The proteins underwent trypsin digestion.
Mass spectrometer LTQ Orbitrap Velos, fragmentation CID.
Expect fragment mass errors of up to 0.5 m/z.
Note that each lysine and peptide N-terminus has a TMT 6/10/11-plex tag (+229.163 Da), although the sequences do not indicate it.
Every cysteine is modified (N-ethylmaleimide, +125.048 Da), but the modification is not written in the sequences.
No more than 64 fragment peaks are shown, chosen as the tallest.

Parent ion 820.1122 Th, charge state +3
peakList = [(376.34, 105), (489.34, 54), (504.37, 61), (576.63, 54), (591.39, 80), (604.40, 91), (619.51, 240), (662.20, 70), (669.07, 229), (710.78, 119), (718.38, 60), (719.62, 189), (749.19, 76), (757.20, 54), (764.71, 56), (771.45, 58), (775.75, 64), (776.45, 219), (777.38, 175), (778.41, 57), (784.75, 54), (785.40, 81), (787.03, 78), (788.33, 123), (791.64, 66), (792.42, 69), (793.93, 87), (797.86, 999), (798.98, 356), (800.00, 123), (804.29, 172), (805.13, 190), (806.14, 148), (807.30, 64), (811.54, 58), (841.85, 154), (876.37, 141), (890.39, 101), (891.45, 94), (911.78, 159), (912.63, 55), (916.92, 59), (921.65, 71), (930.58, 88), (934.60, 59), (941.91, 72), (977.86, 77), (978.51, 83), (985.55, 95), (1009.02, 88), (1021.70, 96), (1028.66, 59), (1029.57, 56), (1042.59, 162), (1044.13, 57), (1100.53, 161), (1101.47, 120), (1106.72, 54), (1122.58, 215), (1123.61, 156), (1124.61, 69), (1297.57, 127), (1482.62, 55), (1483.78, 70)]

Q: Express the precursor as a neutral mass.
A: (m/z − 1.00728) × 3 = 2457.315 Da.

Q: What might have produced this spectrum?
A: {"DYPLPDVAHVTMLS(fo)ASQK": "90%"}

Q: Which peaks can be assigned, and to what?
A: 619.51 is b9^2, 669.07 is b10^2, 1122.58 is y8, 719.62 is b11^2, 1100.53 is b8, 1123.61 is y8+i, 841.85 is b13^2, 1101.47 is b8+i, 376.34 is y1, 890.39 is y6, 1021.70 is y7, 930.58 is b6, 785.40 is b12^2, 591.39 is y3, 977.86 is b16^2, 662.20 is y4, 504.37 is y2, 718.38 is b4, 934.60 is b15^2

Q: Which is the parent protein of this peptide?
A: Cytochrome c oxidase subunit 4 isoform 1, mitochondrial (Cox4i1, P19783), residues 43 to 60.